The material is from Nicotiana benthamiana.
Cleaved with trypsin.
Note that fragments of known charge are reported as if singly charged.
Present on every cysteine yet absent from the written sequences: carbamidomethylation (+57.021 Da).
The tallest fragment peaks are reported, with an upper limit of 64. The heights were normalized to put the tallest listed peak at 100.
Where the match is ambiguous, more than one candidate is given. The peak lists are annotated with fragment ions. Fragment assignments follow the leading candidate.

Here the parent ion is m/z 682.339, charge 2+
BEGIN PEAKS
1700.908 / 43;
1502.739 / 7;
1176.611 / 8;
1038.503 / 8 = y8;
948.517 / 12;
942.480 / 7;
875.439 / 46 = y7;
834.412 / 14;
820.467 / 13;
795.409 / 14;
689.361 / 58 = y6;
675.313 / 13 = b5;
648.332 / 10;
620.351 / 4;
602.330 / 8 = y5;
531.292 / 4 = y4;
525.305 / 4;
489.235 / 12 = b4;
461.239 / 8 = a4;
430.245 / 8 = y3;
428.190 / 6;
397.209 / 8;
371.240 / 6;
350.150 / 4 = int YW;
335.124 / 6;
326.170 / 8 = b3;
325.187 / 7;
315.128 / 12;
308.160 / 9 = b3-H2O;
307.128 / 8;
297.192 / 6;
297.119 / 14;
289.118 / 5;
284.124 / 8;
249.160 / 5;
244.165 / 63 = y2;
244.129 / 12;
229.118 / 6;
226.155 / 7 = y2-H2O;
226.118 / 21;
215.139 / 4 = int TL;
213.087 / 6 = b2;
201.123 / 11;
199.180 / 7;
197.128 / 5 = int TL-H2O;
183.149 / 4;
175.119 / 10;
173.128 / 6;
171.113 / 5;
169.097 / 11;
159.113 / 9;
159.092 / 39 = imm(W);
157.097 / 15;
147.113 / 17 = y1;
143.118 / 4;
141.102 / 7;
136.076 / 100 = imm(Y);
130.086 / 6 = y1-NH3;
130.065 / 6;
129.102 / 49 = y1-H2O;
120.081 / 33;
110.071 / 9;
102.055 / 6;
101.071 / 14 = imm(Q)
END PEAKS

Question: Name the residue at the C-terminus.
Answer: Residue: lysine (K).

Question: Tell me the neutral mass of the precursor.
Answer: Applying (m/z − 1.00728) × 2 yields 1362.663 Da.

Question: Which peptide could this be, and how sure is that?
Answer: {"[Gln->pyro-Glu]-QTLYWSATWPK": "99%"}